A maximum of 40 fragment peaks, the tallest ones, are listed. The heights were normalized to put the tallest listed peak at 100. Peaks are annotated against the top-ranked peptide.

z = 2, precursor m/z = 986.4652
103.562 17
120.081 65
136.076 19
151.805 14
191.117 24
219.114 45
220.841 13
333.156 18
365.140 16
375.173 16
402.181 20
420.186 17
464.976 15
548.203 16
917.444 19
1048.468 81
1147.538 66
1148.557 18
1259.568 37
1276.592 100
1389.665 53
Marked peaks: y7 917.444 | y8 +M 1048.468 | y9 +V 1147.538 | y10 +E 1276.592 | y11 +L 1389.665 | b2 +FA 219.114 | b3 +N 333.156 | b4 +S 420.186 | y10-NH3 1259.568 | b4-H2O 402.181 | a2 191.117 | immonium F 120.081 | immonium Y 136.076
ID: FANSYLEVMNERENQK
Confidence in the match: 0.99
Modified residues: none; Formula: C84H130N24O29S; Calculated mass: 1970.9156 Da; Precursor error: +0.1 ppm; Explained intensity: 82%; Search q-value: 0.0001

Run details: organism=Bacillus subtilis subsp. subtilis str. 168. Conditions of this sample: strain: 168. Proteolysis was carried out with trypsin. MS instrument: Q Exactive.